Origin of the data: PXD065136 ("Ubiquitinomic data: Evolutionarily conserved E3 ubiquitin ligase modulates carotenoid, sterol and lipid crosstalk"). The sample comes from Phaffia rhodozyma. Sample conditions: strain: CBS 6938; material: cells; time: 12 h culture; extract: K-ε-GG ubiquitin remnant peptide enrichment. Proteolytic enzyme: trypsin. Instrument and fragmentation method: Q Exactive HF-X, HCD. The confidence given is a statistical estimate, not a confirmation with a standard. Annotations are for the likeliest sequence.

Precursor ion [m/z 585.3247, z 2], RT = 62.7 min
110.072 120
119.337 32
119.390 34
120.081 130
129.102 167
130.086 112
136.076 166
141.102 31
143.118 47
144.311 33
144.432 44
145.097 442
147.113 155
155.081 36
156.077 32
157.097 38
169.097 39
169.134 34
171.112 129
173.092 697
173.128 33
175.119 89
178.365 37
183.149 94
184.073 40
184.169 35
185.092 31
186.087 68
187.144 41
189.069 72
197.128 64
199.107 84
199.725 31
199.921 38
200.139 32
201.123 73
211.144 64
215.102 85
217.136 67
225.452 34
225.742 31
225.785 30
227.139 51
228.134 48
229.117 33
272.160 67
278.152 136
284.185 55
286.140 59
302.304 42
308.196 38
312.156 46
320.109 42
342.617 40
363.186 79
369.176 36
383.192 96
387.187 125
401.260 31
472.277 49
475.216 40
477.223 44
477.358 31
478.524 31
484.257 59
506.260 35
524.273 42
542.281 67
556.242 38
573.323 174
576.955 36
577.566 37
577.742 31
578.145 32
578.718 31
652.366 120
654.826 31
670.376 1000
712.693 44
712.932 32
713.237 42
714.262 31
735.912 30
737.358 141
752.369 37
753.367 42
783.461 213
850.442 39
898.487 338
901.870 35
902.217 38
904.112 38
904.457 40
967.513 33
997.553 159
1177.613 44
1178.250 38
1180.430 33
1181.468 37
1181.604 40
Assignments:
y1 +K 147.113
y3 +SE 363.186
y5 +PL 573.323
y6 +P 670.376
y7 +L 783.461
y8 +D 898.487
y9 +V 997.553
b2 +TA 173.092
b3 +V 272.160
b4 +D 387.187
y1-H2O 129.102
y1-NH3 130.086
y6-H2O 652.366
b2-H2O 155.081
b4-H2O 369.176
a2 145.097
int AV-CO 143.118
int AV 171.112
int LS-CO 173.128
int LP-CO 183.149
int LS 201.123
int LP 211.144
int VD 215.102
int DL 229.117
int AVD 286.140
int LPP 308.196
int PPLSE 524.273
Best hit: TAVDLPPLSEK
Assignment confidence: 99%
Also possible: -
Modifications: none; Calculated mass: 1168.6340 Da; Intensity explained: 57%; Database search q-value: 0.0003; From protein: Pyruvate kinase (A0A0F7SM74); Protein's organism: Phaffia rhodozyma; Order not fixed by the main ion series: T1-A2, P7-L8, S9-E10